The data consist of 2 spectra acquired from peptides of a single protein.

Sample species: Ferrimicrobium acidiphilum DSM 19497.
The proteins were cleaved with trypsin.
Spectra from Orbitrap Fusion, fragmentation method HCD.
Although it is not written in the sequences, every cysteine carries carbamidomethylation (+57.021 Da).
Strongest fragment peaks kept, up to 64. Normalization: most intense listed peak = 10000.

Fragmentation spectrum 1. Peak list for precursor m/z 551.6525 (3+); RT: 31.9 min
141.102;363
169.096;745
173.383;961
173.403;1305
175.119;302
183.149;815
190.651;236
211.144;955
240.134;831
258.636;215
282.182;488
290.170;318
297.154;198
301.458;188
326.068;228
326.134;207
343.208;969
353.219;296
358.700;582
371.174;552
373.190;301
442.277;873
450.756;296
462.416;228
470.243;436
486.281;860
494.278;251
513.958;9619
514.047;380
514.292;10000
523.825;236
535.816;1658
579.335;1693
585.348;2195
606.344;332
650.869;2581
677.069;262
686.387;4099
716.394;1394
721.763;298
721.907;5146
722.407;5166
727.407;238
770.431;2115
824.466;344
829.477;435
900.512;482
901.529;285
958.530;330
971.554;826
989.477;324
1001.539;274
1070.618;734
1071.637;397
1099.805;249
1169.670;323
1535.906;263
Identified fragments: PA-CO internal at 141.102, PA internal at 169.096, y1+ at 175.119, a2+ at 183.149, b2+ at 211.144, PAA internal at 240.134, b3+ at 282.182, y5++ at 290.170, y3+ at 343.208, b4+ at 353.219, y6++ at 358.700, PAAM internal at 371.174, AAMV internal at 373.190, y4+ at 442.277, y8++ at 450.756, PAAMV internal at 470.243, y9++ at 486.281, y15+++ at 513.958, y15+++ isotope at 514.292, y10++ at 535.816, y5+ at 579.335, y11++ at 585.348, b12++ at 606.344, y12++ at 650.869, y13++ at 686.387, y6+ at 716.394, y14++ at 721.907, y14++ isotope at 722.407, y15++ at 770.431, b9+ at 824.466, y7+ at 829.477, y8+ at 900.512, y9+ at 971.554, y10+ at 1070.618
Rank 1: LPAAMVVAALHHVPAR
Probability: 0.99

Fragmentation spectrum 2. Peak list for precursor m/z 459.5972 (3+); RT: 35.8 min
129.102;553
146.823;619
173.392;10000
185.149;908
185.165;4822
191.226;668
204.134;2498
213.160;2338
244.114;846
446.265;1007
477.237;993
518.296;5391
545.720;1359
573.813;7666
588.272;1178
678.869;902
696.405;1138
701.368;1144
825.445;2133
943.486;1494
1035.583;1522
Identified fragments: y1-H2O+ at 129.102, a2+ at 185.165, y2+ at 204.134, b2+ at 213.160, y4+ at 446.265, y9++ at 518.296, y10-H2O++ at 573.813, y6+ at 696.405, y7+ at 825.445, y9+ at 1035.583
Rank 1: LVEPLEHILEGK
Probability: 0.99

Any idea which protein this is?
NADP oxidoreductase coenzyme F420-dependent (FEAC_02600, A0A0D8FX97).

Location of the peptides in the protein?
LVEPLEHILEGK (81-92), LPAAMVVAALHHVPAR (126-141).

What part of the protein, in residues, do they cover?
Of the 219 residues in the protein, the peptides cover 28, or 13%.